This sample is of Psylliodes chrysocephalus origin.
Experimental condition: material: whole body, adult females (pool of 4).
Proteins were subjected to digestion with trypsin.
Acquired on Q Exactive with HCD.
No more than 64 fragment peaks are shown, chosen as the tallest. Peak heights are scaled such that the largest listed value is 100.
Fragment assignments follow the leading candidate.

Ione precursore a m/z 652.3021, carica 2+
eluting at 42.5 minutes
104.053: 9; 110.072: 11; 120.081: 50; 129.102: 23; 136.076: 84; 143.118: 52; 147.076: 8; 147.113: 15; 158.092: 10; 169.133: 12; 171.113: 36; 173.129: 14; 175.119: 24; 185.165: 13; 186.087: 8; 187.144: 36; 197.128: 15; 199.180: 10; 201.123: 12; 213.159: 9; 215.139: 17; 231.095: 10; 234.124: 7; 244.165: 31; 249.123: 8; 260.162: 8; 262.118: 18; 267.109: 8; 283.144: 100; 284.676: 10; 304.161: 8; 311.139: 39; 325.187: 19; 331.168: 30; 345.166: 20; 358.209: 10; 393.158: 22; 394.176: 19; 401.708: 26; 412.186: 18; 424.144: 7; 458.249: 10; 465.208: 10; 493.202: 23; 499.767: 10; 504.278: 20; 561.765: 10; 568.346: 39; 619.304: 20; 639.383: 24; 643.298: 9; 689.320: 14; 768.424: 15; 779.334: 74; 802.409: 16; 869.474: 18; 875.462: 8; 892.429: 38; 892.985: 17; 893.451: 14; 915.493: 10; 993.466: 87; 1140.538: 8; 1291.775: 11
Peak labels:
m/z 175.119: y1
m/z 304.161: y2
m/z 504.278: y4
m/z 619.304: y5
m/z 779.334: y6
m/z 993.466: y8
m/z 1140.538: y9
m/z 311.139: b2
m/z 412.186: b3
m/z 158.092: y1-NH3
m/z 561.765: y9-H2O++
m/z 394.176: b3-H2O
m/z 283.144: a2
m/z 643.298: p-H2O++
m/z 173.129: SI-CO internal
m/z 187.144: TI-CO internal
m/z 197.128: TI-H2O internal
m/z 201.123: SI internal
m/z 215.139: TI internal
m/z 249.123: FT internal
m/z 120.081: imm. F
m/z 136.076: imm. Y
What it could be:
1) YFTIC(+57.02)DSIER (high, 99%)
Explained intensity: 49% | Bond coverage: 8 of 9 | Organism: Psylliodes chrysocephalus | Neutral mass: 1302.590 Da | Stretches of unproven order: S7-I8
Probably mixed in: VAPEEHPVLLTEAPLNPK/3 at m/z 652.03, with y1 147.113, b2 171.113, y2 244.165, y3 358.209, y5 568.346, y6 639.383, y7 768.424, y8 869.474